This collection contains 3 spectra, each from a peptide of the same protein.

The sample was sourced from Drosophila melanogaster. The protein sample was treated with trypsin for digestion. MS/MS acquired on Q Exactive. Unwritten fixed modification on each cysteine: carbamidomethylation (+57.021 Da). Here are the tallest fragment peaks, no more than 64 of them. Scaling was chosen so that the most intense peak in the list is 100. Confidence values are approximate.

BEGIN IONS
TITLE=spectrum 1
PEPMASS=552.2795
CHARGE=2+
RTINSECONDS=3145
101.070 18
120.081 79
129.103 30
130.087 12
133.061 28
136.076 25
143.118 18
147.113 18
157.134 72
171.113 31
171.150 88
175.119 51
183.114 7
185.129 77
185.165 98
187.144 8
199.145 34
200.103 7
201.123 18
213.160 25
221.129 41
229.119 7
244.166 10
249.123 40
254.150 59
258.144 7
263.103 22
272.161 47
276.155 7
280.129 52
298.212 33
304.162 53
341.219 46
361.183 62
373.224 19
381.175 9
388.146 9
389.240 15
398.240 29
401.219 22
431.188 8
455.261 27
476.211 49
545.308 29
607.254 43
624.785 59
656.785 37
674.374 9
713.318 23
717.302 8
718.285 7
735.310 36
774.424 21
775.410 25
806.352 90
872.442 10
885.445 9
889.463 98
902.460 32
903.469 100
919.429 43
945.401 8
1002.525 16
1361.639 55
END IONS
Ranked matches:
  ALLAQMN(deam)ADR	0.99
Identified fragments: 101.070 (imm. Q), 157.134 (a(2)), 175.119 (y(1)), 185.129 (b(2)), 298.212 (b(3)), 361.183 (y(3)), 476.211 (y(4)), 607.254 (y(5)), 717.302 (y(6)-H2O), 718.285 (y(6)-NH3), 735.310 (y(6)), 806.352 (y(7)), 919.429 (y(8))

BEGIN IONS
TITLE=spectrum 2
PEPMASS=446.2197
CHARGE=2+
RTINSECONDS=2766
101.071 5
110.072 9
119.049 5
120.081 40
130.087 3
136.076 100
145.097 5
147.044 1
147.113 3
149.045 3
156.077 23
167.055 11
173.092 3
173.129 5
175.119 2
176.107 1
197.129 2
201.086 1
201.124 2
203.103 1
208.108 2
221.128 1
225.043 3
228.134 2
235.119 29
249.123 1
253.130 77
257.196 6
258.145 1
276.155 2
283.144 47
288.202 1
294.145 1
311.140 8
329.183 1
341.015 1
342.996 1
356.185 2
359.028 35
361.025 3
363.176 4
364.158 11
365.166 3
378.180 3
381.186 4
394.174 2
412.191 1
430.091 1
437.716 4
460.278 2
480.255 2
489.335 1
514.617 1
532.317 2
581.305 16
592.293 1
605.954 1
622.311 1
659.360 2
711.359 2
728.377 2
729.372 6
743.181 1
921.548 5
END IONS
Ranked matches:
  YFTVQPH	0.99
Identified fragments: 101.071 (imm. Q), 110.072 (imm. H), 120.081 (imm. F), 136.076 (imm. Y), 156.077 (y(1)), 173.129 (int TV-CO), 201.124 (int TV), 221.128 (int FT-CO), 228.134 (int VQ), 235.119 (y(2)-H2O), 249.123 (int FT), 253.130 (y(2)), 283.144 (a(2)), 311.140 (b(2)), 329.183 (int TVQ), 363.176 (y(3)-H2O), 364.158 (y(3)-NH3), 381.186 (y(3)), 394.174 (b(3)-H2O), 412.191 (b(3)), 437.716 (parent-NH3(2+)), 480.255 (y(4)), 581.305 (y(5)), 711.359 (y(6)-NH3), 728.377 (y(6))

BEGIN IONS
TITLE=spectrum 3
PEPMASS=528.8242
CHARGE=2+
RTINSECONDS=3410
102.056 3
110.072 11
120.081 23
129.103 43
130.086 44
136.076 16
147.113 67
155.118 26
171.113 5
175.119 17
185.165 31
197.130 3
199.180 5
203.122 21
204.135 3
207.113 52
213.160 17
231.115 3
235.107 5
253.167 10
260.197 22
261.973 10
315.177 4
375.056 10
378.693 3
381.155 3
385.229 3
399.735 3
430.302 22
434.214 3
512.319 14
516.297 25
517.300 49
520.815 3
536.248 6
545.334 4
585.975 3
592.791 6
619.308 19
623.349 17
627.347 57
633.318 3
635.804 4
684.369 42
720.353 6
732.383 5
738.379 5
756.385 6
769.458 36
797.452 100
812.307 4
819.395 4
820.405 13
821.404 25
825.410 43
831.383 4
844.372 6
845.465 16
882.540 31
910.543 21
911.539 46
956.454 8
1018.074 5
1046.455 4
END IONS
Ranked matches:
  LRLEN(deam)GLIK	0.99
Identified fragments: 102.056 (imm. E), 129.103 (y(1)-H2O), 130.086 (y(1)-NH3), 147.113 (y(1)), 253.167 (b(2)-NH3), 260.197 (y(2)), 385.229 (y(7)-H2O(2+)), 430.302 (y(4)), 512.319 (b(4)), 545.334 (y(5)), 627.347 (b(5)), 684.369 (b(6)), 769.458 (a(7)), 797.452 (b(7)), 882.540 (a(8)), 910.543 (b(8))

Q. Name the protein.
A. Male fertility factor kl5 (kl-5, Q5LJN5).